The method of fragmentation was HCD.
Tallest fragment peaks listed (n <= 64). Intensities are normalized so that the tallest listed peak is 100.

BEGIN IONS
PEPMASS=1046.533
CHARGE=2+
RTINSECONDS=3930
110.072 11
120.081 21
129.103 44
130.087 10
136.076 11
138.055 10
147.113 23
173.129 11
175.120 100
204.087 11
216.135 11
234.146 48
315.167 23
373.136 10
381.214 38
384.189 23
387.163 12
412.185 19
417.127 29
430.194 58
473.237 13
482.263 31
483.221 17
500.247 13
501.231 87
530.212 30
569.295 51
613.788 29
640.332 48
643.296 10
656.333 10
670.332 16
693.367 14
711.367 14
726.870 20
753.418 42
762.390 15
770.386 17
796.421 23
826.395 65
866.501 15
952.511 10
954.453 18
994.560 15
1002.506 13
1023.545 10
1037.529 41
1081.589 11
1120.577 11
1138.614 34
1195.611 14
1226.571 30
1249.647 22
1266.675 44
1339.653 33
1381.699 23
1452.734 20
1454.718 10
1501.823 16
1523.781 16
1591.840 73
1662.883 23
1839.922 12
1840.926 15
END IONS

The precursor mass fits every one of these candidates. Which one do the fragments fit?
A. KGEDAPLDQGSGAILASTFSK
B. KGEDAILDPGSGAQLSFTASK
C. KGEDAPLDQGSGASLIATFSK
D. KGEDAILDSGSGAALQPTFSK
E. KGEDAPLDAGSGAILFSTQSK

A
In terms of matched b and y ions, the counts are 30 for A, 16 for B, 22 for C, 10 for D and 16 for E.

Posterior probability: 99%
Explained peaks: {"120.081": "imm(F)", "129.103": "y1-H2O", "130.087": "y1-NH3", "147.113": "y1", "216.135": "y2-H2O", "234.146": "y2", "315.167": "b3", "373.136": "int GEDA", "381.214": "y3", "412.185": "b4-H2O", "430.194": "b4", "473.237": "a5", "482.263": "y4", "483.221": "b5-H2O", "501.231": "b5", "569.295": "y5", "613.788": "b13^2", "640.332": "y6", "670.332": "b14^2", "711.367": "b7", "726.870": "b15^2", "753.418": "y7", "762.390": "b16^2", "796.421": "y16^2", "826.395": "b8", "866.501": "y8", "954.453": "b9", "994.560": "y10", "1037.529": "prec-H2O^2", "1081.589": "y11", "1138.614": "y12", "1226.571": "b13", "1249.647": "y13-NH3", "1266.675": "y13", "1339.653": "b14", "1381.699": "y14", "1452.734": "b15", "1523.781": "b16", "1591.840": "y16", "1662.883": "y17", "1840.926": "b19-H2O"}